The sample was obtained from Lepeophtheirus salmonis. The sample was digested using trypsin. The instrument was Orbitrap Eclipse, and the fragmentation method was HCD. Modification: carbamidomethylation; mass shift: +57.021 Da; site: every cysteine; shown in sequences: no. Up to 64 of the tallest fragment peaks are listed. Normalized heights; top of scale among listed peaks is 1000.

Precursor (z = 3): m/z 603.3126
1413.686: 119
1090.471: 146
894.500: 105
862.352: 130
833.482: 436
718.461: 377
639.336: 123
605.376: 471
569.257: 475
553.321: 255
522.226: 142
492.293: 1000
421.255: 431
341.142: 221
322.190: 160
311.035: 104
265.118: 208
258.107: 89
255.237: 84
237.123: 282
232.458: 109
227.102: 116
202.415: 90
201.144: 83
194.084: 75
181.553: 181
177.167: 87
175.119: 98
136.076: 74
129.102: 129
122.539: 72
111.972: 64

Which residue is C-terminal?
Arginine, R.

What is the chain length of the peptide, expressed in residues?
15 residues long.

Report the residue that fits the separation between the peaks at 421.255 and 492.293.
The peaks are 71.038 apart, matching alanine (A) with residue mass 71.037.

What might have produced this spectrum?
TYEQPENLDLLAVFR, very high, 99%

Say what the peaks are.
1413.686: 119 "?"
1090.471: 146 "b9+"
894.500: 105 "?"
862.352: 130 "b7+"
833.482: 436 "y7+"
718.461: 377 "y6+"
639.336: 123 "?"
605.376: 471 "y5+"
569.257: 475 "internal-PENLD"
553.321: 255 "?"
522.226: 142 "?"
492.293: 1000 "y4+"
421.255: 431 "y3+"
341.142: 221 "?"
322.190: 160 "y2+"
311.035: 104 "?"
265.118: 208 "b2+"
258.107: 89 "internal-EQ"
255.237: 84 "?"
237.123: 282 "a2+"
232.458: 109 "?"
227.102: 116 "internal-PE"
202.415: 90 "?"
201.144: 83 "?"
194.084: 75 "?"
181.553: 181 "?"
177.167: 87 "?"
175.119: 98 "y1+"
136.076: 74 "imm Y"
129.102: 129 "?"
122.539: 72 "?"
111.972: 64 "?"

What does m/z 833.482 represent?
The ion at m/z 833.482 is y7+, corresponding to the last 7 residues (DLLAVFR), charge 1+.

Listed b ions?
b2, b7 and b9.

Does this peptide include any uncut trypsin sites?
It has none.

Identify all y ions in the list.
y1, y2, y3, y4, y5, y6 and y7.